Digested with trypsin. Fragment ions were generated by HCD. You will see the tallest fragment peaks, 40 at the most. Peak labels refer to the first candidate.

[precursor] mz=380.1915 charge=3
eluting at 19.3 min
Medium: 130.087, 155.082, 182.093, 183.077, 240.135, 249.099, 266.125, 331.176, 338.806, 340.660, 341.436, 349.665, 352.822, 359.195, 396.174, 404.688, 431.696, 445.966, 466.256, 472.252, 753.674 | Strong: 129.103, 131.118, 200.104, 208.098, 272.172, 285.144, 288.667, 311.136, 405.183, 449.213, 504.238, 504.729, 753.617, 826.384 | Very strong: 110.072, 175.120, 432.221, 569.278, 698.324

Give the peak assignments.
110.072 = imm. H | 175.120 = y1 | 200.104 = QA internal | 208.098 = y4-NH3²⁺ | 266.125 = HGA internal | 285.144 = y5²⁺ | 340.660 = y6-H2O²⁺ | 349.665 = y6²⁺ | 404.688 = y7-H2O²⁺ | 405.183 = y7-NH3²⁺ | 432.221 = y4 | 449.213 = y8²⁺ | 504.238 = y9-H2O²⁺ | 504.729 = y9-NH3²⁺ | 569.278 = y5 | 698.324 = y6 | 826.384 = y7

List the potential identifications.
LQAQEHGAER
How sure: very high, 99%

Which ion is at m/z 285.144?
At m/z 285.144 the ion is y5²⁺, which denotes the last 5 residues (HGAER), charge 2+.

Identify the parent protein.
Rab GTPase-binding effector protein 2 (RABEP2, Q9H5N1, Homo sapiens), residues 432 to 441.

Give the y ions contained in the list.
y1, y4, y5, y6, y7 and y8.

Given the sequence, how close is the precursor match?
The theoretical value, m/z 380.1915, yields a relative error of 0.0 ppm.